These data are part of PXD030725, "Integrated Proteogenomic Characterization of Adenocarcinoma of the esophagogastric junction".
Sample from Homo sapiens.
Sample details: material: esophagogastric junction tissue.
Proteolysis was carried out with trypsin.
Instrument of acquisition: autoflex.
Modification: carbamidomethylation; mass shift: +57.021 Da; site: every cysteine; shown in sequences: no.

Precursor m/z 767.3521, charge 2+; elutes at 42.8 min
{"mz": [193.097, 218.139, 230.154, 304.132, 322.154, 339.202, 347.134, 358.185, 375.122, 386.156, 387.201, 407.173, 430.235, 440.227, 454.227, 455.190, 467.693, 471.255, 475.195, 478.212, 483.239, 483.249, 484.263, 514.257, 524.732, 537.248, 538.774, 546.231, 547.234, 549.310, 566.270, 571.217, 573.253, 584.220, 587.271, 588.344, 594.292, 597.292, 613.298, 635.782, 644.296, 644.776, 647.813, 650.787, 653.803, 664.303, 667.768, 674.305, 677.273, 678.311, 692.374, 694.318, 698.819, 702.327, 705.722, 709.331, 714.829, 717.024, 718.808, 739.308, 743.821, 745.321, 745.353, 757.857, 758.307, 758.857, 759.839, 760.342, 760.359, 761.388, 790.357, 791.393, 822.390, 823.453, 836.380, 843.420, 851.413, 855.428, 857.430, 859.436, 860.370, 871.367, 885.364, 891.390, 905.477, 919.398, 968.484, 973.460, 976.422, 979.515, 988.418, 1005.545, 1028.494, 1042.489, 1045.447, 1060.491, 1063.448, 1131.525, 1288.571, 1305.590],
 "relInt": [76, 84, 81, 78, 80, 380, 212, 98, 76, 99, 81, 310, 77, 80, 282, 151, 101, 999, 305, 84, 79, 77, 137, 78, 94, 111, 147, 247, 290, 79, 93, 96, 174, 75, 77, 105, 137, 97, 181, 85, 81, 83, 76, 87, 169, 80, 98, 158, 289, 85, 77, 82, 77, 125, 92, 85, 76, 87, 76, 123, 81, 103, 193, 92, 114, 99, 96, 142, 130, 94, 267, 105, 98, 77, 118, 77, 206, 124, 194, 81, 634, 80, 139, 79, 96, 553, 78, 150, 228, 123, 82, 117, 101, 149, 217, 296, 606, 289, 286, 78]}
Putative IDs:
1. M[Oxidation]QAQAMLEGSPQLN (0.99)
Modified residues: oxidation on M1
Chemical formula: C62H104N18O23S2
Share of listed intensity explained: 35%
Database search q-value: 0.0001
Organism: Homo sapiens
Termini: one end was not made by the enzyme
Residues the ladder does not order: M1-A3, P11-Q12, L13-N14
Peak identities:
339.202  int(PQL)
347.134  b3
454.227  y4-NH3
471.255  y4
475.195  b4
546.231  b5
597.292  y6-H2O
677.273  b6
790.357  b7
857.430  y8
919.398  b8
976.422  b9
1042.489  y10-NH3
1045.447  b10-H2O
1063.448  b10
1288.571  b12